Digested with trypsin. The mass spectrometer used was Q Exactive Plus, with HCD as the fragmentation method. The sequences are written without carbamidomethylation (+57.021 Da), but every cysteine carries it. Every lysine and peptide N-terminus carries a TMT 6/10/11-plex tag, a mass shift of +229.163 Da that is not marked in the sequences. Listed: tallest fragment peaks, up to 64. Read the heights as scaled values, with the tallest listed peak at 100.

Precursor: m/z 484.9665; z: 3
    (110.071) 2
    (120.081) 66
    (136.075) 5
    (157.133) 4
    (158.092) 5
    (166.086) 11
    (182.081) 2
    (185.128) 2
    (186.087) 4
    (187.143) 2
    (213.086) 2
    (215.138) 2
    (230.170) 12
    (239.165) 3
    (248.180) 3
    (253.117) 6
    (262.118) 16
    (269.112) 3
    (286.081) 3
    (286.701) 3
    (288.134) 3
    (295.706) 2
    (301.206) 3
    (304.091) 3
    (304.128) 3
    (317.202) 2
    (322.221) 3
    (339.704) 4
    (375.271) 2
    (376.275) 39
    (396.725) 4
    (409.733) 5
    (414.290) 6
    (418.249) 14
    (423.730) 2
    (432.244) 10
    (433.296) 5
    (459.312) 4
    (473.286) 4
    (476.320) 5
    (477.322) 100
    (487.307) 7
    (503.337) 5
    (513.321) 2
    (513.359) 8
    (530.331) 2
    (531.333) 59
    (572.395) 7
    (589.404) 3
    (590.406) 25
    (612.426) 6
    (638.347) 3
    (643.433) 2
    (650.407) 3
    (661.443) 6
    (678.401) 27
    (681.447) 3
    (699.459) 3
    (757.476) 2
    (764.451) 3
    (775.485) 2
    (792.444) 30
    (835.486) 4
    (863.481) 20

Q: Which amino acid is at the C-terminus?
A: Residue: lysine (K).

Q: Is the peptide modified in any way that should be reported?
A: None to report.

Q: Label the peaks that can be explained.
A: y1 +K (376.28), y2 +T (477.32), y2(2+) (239.17), y3 +L (590.41), y3(2+) (295.71), y4 +A (661.44), y5 +N (775.49), b1 +S (317.20), b2 +T (418.25), b3 +L (531.33), b4 +F (678.40), b5 +N (792.44), b6 +A (863.48), y2-H2O (459.31), y3-H2O (572.40), y3-H2O(2+) (286.70), y4-H2O (643.43), y4-H2O(2+) (322.22), y5-H2O (757.48), b3-H2O (513.32), a3 (503.34), a4 (650.41), a5 (764.45), a6 (835.49), int. AL-CO (157.13), int. NA-CO (158.09), int. AL (185.13), int. NA (186.09), int. TL-CO (187.14), int. TL (215.14), int. FN (262.12), imm(F) (120.08), tag ion (230.17)

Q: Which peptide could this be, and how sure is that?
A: STLFNALTK
Confidence: 0.99